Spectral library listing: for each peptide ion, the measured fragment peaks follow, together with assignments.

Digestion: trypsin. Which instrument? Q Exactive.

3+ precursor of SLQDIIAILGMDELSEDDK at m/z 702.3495
147.1129/23 y1
161.0744/15 internal GM-CO
171.1128/7 internal LG
173.1287/100 a2
185.1287/16 internal IA
189.0694/5 internal GM
199.1805/7 internal II-CO
201.1235/45 b2
204.6914/31
204.6975/12
217.0825/5 internal SE
227.1756/7 internal II
244.0928/38 internal QD
245.0768/41 internal DE
262.1396/39 y2
290.8333/5
298.2128/14 internal IIA
302.1532/5 internal LGM
304.0962/7 internal GMD
332.1087/5 internal SED
340.1504/5 internal DEL-H2O
342.2020/14 internal DII
357.1769/26 internal LQD
358.1611/6 internal DEL
377.1666/33 y3
400.2192/5
413.2396/23 internal DIIA
417.1800/7 internal LGMD
426.1982/14 b4-H2O
433.1389/15 internal GMDE
444.2093/44 b4
445.1932/5 internal DELS
447.1361/8 internal SEDD
470.2599/5 internal LQDI
488.1992/13 y4-H2O
497.2349/5
506.2097/20 y4
524.2719/5
526.3250/5
529.2982/8 a5
539.2821/29 b5-H2O
541.2974/8
546.2230/8
557.2933/32 b5
593.2416/85 y5
595.3442/14
610.3203/6
628.3306/31
652.3664/7 b6-H2O
654.3813/8
670.3765/18 b6
706.3252/46 y6
713.4195/5 a7
723.4036/19 b7-H2O
741.4142/57 b7
835.3689/27 y7
854.4991/16 b8
950.3954/48 y8
1076.0492/5
1081.4315/19 y9
1120.4413/7 y10-H2O
1138.4570/82 y10
1251.5442/30 y11
1971.2639/5
Estimated confidence: 0.99

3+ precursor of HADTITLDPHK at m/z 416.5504
87.1004/24
88.0398/5 imm(D)
89.8667/7
100.7498/8
102.0554/9
104.0534/7
110.0717/100 imm(H)
112.0873/5
113.0713/41
113.7367/8
120.0811/5
127.0868/5
129.1024/52 y1-H2O
130.0863/17 y1-NH3
136.0758/30
147.1128/15 y1
148.5529/5
157.1337/5
158.0924/6
166.0612/14
172.2894/6
173.1284/15
175.1190/16
181.1083/7 a2
187.1442/23 internal TI-CO
201.1236/8
204.6998/24
204.7063/34
204.7107/16
207.1242/9 internal PH-CO
209.1034/43 b2
215.1394/42 internal TI
226.1189/7
232.1404/9
235.1190/60 internal PH
237.1350/5
239.1503/7
243.1339/17
246.1557/5
253.1292/17
266.1613/17 y2-H2O
284.1719/33 y2
294.1562/5
304.3290/8
306.1197/16 b3-H2O
324.1300/28 b3
345.9756/6
358.1609/5
363.2139/18 y3-H2O
381.2243/96 y3
407.1667/36 b4-H2O
425.1777/58 b4
471.2671/23
474.2667/16
492.2562/6
496.2513/5 y4
520.2515/8 b5-H2O
538.2620/20 b5
589.2936/43
609.3351/8 y5
621.2970/8 b6-H2O
710.3826/14 y6
718.3364/8
1163.0707/5
Estimated confidence: 0.99